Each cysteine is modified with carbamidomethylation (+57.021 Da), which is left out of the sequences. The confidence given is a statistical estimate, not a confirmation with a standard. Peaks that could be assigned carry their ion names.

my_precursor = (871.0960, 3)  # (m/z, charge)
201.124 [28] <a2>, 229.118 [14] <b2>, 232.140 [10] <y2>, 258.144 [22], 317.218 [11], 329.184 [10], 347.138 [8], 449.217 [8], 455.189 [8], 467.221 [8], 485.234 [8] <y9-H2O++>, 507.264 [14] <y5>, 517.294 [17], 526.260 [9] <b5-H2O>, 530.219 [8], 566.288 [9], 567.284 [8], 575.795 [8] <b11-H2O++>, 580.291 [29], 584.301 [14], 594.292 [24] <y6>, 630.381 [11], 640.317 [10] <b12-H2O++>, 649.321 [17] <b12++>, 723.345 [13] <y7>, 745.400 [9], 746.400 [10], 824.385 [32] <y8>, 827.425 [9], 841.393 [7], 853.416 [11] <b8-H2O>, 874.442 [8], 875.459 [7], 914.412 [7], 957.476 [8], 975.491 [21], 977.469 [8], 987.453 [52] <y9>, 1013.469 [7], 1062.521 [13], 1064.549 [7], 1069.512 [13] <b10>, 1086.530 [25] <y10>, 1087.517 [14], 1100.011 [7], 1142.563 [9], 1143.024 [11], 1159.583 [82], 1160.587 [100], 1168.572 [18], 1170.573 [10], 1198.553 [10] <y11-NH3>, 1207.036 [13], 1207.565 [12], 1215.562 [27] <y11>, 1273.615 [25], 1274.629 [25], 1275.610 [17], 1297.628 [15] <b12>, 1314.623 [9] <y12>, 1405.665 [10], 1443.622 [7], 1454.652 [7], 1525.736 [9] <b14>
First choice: EVLDSRGNPTVEVEVYTESGAFGR - 90%
Chemical formula: C112H175N31O41; Calculated mass: 2610.2562 Da; Mass error: +3.8 ppm; Backbone bonds with an ion: 11 of 23; Protein: Enolase (eno, A0ABN3ZFQ3); Protein's organism: Bacillus atrophaeus; Neutral mass: 2610.266 Da; Residues the ladder does not order: E1-V2, L3-T10, V11-E12, G20-F22, G23-R24

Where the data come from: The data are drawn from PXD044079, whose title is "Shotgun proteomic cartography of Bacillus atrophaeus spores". The sample derives from Bacillus atrophaeus ATCC 9372. Proteolysis: trypsin. Spectra were acquired on Q Exactive HF.